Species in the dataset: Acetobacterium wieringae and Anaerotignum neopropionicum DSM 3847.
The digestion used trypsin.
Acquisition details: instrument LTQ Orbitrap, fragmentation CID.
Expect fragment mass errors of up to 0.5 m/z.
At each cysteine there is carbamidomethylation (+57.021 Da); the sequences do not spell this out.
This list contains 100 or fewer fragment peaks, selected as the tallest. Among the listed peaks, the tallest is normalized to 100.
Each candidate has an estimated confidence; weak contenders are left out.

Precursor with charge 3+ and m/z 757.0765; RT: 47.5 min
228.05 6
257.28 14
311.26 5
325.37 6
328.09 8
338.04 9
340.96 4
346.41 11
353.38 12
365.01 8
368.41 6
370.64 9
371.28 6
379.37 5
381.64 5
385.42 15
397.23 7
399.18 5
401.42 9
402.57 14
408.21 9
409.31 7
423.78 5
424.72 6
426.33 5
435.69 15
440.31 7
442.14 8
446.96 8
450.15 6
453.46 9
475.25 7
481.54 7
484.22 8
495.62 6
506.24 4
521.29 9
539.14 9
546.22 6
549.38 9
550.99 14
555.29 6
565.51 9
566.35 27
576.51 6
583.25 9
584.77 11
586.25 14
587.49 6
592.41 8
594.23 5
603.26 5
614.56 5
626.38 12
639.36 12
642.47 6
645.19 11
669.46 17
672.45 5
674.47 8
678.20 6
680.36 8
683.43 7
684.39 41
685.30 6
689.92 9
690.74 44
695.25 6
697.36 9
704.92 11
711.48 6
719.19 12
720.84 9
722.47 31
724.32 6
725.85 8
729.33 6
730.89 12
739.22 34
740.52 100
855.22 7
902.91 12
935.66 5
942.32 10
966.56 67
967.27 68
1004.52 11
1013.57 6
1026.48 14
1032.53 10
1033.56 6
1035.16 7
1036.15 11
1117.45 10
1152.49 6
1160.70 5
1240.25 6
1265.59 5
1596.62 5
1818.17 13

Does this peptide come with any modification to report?
No, none.

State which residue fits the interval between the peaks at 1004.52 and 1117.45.
With a residue mass of 113.08, leucine or isoleucine (L/I) matches the gap of 112.93.

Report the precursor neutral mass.
2268.208 Da, calculated as (m/z − 1.00728) × 3.

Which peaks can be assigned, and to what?
338.04 (b(3) or y(6)²⁺); 346.41 (y(3)); 399.18 (y(4)-H2O); 546.22 (b(5)-H2O); 674.47 (y(6)); 684.39 (b(12)²⁺); 689.92 (y(12)²⁺); 690.74 (y(18)³⁺); 966.56 (y(17)²⁺); 1004.52 (b(9)); 1035.16 (y(18)²⁺); 1117.45 (b(10)); 1152.49 (y(10)); 1265.59 (y(11))

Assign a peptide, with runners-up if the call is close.
VTHPEIVDLLYSEVEKAQAK
Confidence: 99%

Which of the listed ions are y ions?
y3, y6, y10, y11, y12, y17 and y18.

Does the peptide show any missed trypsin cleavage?
Yes, 1: after K16.

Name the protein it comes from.
2,3-diketo-L-gulonate-binding periplasmic protein YiaO (yiaO_1, A0A136WHI4, Anaerotignum neopropionicum), residues 351 to 370.